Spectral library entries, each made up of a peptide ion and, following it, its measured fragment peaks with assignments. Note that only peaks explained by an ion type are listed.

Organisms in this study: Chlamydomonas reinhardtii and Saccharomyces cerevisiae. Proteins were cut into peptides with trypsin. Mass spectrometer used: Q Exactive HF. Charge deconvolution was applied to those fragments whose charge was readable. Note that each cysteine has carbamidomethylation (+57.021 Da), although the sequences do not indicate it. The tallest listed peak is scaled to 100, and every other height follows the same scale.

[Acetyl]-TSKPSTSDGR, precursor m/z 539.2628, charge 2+
84.081   6 imm K-NH3
112.087   2 imm R-NH3
116.071   1 a1
144.065   2 b1
175.119   14 y1
198.124   7 internal-SK-H2O
213.087   4 b2-H2O
216.135   34 internal-SK
232.141   24 y2
341.183   2 b3-H2O
360.168   2 y7²⁺
424.218   2 y8²⁺
488.196   2 internal-PSTSD
535.246   2 y5
622.279   5 y6
719.331   100 y7
1077.520   9 precursor
Estimated probability: 0.99

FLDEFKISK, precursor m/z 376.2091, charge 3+
84.081   17 imm K-NH3
86.097   57 imm L/I
102.055   3 imm E
120.081   100 imm F
129.102   31 y1-H2O
130.087   6 y1-NH3
147.113   9 y1
201.124   7 internal-IS
217.082   8 internal-DE-CO
229.119   6 internal-LD
233.165   18 a2
234.145   10 y2
245.076   8 internal-DE
261.159   3 b2
276.171   6 internal-FK
347.229   7 y3
433.735   3 y7²⁺
475.326   3 y4
490.281   2 y8²⁺
622.390   8 y5
751.439   4 y6
866.465   4 y7
Estimated probability: 0.99